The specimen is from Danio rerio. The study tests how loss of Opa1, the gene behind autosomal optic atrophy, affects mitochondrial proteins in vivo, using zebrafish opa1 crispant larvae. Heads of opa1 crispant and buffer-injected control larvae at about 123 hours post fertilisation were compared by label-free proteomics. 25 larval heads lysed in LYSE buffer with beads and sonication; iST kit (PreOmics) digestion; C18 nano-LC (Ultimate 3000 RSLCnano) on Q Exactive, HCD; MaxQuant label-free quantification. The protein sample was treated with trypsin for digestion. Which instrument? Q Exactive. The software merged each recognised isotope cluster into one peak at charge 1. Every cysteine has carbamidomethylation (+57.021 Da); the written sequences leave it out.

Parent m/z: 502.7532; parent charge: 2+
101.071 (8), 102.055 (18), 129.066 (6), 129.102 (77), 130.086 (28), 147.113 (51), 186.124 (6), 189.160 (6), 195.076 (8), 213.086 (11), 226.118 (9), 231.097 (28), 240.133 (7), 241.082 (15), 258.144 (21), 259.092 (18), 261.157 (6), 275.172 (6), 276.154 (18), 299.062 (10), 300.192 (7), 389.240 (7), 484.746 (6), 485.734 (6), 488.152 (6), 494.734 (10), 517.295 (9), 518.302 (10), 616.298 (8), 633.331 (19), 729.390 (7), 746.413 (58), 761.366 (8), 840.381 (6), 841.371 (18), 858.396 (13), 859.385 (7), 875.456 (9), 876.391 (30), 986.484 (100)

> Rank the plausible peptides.
EELDRTNK - high, 99%

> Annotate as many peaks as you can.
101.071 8 ?
102.055 18 a1+
129.066 6 ?
129.102 77 y1-H2O+
130.086 28 y1-NH3+
147.113 51 y1+
186.124 6 ?
189.160 6 ?
195.076 8 ?
213.086 11 ?
226.118 9 ?
231.097 28 a2+
240.133 7 ?
241.082 15 b2-H2O+
258.144 21 ?
259.092 18 b2+
261.157 6 y2+
275.172 6 ?
276.154 18 ?
299.062 10 ?
300.192 7 ?
389.240 7 ?
484.746 6 ?
485.734 6 ?
488.152 6 ?
494.734 10 ?
517.295 9 ?
518.302 10 y4+
616.298 8 y5-NH3+
633.331 19 y5+
729.390 7 y6-NH3+
746.413 58 y6+
761.366 8 ?
840.381 6 b7-H2O+
841.371 18 b7-NH3+
858.396 13 b7+
859.385 7 ?
875.456 9 y7+
876.391 30 ?
986.484 100 ?

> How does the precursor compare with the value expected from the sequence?
That is an error of -1.6 ppm, since the calculated m/z is 502.7540.

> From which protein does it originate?
Myosin-9 isoform X1 (myh9b, A0AC58J082), residues 1496 to 1503.

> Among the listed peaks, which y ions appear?
y1, y2, y4, y5, y6 and y7.

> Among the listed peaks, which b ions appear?
b2 and b7.